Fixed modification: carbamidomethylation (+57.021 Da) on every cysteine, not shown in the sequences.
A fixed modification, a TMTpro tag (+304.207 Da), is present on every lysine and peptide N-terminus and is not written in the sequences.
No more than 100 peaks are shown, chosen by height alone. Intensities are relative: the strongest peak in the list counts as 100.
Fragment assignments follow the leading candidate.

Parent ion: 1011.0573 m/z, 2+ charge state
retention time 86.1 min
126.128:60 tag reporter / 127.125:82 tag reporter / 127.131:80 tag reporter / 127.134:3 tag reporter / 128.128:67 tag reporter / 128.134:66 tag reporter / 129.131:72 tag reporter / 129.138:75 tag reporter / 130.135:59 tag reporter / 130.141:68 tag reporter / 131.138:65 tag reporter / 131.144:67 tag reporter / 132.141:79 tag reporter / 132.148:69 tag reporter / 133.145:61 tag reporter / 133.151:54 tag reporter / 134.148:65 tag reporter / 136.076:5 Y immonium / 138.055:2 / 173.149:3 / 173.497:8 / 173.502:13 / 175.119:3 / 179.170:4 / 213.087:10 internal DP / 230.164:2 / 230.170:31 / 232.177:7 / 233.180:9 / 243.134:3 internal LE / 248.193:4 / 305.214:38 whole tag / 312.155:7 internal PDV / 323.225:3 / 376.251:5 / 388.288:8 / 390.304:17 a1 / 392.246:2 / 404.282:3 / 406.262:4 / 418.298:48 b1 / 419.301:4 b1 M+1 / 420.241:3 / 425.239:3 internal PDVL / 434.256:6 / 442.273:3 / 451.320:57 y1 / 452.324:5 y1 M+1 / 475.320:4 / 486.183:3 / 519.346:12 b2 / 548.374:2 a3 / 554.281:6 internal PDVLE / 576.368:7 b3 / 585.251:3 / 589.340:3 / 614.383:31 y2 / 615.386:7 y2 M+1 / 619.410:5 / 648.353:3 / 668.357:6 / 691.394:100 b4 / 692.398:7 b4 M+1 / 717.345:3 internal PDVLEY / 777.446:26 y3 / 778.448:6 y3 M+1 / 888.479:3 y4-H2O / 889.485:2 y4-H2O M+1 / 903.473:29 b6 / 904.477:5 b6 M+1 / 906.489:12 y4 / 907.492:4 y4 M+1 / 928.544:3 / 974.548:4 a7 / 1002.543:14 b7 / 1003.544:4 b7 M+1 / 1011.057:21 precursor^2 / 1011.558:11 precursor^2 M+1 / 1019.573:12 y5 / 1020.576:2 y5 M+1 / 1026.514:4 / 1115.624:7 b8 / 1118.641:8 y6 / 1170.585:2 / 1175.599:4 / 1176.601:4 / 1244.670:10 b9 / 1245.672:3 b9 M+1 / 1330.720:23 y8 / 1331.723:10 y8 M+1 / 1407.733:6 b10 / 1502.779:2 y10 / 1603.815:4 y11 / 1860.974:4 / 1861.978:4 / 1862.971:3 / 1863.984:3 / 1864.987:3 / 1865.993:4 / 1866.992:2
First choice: LTGDPDVLEYYK
Confidence: 99%
PTMs: only the fixed ones; Elemental formula: C81[13C]14H147N15[15N]4O28; Calculated mass: 2020.1014 Da; Error: -0.7 ppm; Cleavages seen: 10 of 11; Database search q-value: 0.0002; Observed mass: 2020.100 Da

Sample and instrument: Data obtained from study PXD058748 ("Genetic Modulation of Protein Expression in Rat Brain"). The specimen is from Rattus norvegicus. Conditions of this sample: material: whole brain. Digestion of the proteins employed trypsin. The mass spectrometer used was Orbitrap Fusion, with HCD as the fragmentation method.